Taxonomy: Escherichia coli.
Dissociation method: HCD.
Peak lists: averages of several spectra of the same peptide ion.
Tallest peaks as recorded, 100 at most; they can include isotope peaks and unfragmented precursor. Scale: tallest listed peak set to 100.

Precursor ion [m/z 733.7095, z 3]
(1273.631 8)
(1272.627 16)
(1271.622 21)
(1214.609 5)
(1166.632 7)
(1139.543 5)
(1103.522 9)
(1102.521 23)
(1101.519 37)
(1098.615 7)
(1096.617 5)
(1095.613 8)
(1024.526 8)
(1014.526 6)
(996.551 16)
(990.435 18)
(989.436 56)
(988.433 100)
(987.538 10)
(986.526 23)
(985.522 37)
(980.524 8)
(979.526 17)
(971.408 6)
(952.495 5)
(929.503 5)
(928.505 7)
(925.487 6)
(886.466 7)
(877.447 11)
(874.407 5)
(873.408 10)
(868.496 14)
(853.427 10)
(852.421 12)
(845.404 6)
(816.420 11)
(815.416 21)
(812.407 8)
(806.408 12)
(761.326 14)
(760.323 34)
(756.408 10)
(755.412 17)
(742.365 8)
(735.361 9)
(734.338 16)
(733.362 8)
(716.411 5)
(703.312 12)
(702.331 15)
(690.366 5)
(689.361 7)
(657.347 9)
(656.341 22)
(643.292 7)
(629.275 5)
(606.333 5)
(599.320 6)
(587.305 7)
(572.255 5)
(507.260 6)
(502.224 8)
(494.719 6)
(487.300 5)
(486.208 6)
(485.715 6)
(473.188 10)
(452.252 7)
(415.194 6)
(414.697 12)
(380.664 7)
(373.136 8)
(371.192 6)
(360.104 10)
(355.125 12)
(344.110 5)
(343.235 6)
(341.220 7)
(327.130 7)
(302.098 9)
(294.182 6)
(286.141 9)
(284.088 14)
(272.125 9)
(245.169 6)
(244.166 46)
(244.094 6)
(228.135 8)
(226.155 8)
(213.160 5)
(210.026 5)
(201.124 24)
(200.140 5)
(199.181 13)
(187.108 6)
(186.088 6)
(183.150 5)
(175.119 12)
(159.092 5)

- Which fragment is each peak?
  244.166,y_2+ +PK
343.235,y_3+ +V
587.305,y_5+ +ED
702.331,y_6+ +D
815.416,y_7+ +I
928.505,y_8+ +I
985.522,y_9+ +G
1098.615,y_10+ +L
502.224,b_4+
760.323,b_7+ +SNG
380.664,b_7++
873.408,b_8+ +I
988.433,b_9+ +D
494.719,b_9++
1101.519,b_10+ +L
1214.609,b_11+ +L
1271.622,b_12+ +G
226.155,y_2-H2O+
971.408,b_9-NH3+
485.715,b_9-H2O++
486.208,b_9-NH3++
845.404,a_8+
286.141,GID internal
360.104,DED internal
473.188,IDED internal
245.169,y_2+ isotope
761.326,b_7+ isotope
816.420,y_7+ isotope
874.407,b_8+ isotope
929.503,y_8+ isotope
986.526,y_9+ isotope
987.538,y_9+ 2nd isotope
989.436,b_9+ isotope
990.435,b_9+ 2nd isotope
1102.521,b_10+ isotope
1103.522,b_10+ 2nd isotope
1272.627,b_12+ isotope
1273.631,b_12+ 2nd isotope

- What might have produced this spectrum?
  RSEESNGIDLLGIIDEDVPK
Estimated confidence: near certain
Not ruled out: -

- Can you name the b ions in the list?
  b4, b7, b8, b9, b10, b11 and b12.

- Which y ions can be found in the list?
  y2, y3, y5, y6, y7, y8, y9 and y10.

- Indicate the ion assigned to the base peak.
  The peak at m/z 988.433 belongs to b_9+, i.e. the first 9 residues (RSEESNGID), charge 1+.

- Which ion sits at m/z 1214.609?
  m/z: 1214.609 | Ion: b_11+ | Description: the first 11 residues (RSEESNGIDLL), charge 1+